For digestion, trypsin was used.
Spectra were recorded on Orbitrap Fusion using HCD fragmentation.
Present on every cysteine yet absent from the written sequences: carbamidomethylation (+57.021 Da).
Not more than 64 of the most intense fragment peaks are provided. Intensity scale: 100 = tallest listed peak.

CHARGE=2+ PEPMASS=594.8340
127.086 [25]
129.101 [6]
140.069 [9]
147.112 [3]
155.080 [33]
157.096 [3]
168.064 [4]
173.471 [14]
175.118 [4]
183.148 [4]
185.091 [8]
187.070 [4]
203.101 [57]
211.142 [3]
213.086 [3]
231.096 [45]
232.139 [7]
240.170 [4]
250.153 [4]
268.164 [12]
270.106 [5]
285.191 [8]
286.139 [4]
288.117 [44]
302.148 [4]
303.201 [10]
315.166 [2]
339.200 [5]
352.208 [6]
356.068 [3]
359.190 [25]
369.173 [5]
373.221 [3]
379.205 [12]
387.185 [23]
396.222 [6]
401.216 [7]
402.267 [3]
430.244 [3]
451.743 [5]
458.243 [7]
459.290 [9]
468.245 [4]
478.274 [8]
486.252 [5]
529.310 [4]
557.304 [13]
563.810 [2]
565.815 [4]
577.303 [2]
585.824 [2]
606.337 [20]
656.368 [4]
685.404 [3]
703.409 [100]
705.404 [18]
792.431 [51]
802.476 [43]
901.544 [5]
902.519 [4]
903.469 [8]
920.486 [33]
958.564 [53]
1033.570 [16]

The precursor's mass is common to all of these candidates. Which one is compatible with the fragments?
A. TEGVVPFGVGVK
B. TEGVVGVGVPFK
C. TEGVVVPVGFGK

TEGVVPFGVGVK, listed as A. The b and y ion matches total 13 for A, 10 for B and 10 for C.

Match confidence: confident, 99%
Peak identities: y1 (147.112); y3 (303.201); y4 (402.267); y5 (459.290); y7 (703.409); y7^2+ (352.208); y8 (802.476); y9 (901.544); y10 (958.564); b2 (231.096); b3 (288.117); b4 (387.185); b5 (486.252); y1-18 (129.101); y3-18 (285.191); b2-18 (213.086); b3-18 (270.106); b4-18 (369.173); b5-18 (468.245); a2 (203.101); a4 (359.190); precursor-18^2+ (585.824); int(GV) (157.096); int(EG) (187.070); int(EGV) (286.139); int(PFG) (302.148); int(VPFG) (401.216); int(PFGVGV) (557.304)
Likely also present: GPLQSVQVFGR (2+, m/z 594.33): b2 (155.080); y1 (175.118); y2 (232.139); b3 (268.164); y3 (379.205); b4 (396.222); y4 (478.274); y6 (705.404); y7 (792.431); y8 (920.486); y9 (1033.570)